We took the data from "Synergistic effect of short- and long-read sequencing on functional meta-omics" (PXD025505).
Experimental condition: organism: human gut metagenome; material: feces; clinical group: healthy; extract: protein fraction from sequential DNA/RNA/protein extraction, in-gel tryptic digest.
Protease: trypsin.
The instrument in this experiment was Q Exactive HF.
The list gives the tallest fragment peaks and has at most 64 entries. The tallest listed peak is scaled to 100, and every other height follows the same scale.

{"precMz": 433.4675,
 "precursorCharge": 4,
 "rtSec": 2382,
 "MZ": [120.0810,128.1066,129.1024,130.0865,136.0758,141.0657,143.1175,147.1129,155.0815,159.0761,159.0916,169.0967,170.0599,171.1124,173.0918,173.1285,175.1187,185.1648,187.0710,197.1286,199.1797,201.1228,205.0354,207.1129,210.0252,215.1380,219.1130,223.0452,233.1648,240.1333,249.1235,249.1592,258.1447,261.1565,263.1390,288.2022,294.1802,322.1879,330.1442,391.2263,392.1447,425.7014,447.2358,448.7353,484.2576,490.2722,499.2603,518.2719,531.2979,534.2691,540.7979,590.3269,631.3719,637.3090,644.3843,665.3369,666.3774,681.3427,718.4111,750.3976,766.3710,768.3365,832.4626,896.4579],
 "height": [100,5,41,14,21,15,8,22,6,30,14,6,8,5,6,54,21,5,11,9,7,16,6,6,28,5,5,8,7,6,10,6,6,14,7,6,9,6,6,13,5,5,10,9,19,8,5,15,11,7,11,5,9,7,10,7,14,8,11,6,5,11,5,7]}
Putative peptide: FEDASTIADHLNNKR (99%)
Mods: none; Elemental formula: C73H115N23O26; Calculated mass: 1729.8384 Da; Share of listed intensity explained: 30%
Fragment assignments: 175.12 y1 +R | 531.30 y4 +NNK | 644.38 y5 +L | 391.23 y6++ +H | 261.16 y6+++ | 896.46 y7 +D | 448.74 y7++ | 484.26 y8++ +A | 540.80 y9++ +I | 447.24 y12+++ +AST | 392.14 b3 +FED | 249.12 a2 | 120.08 immonium F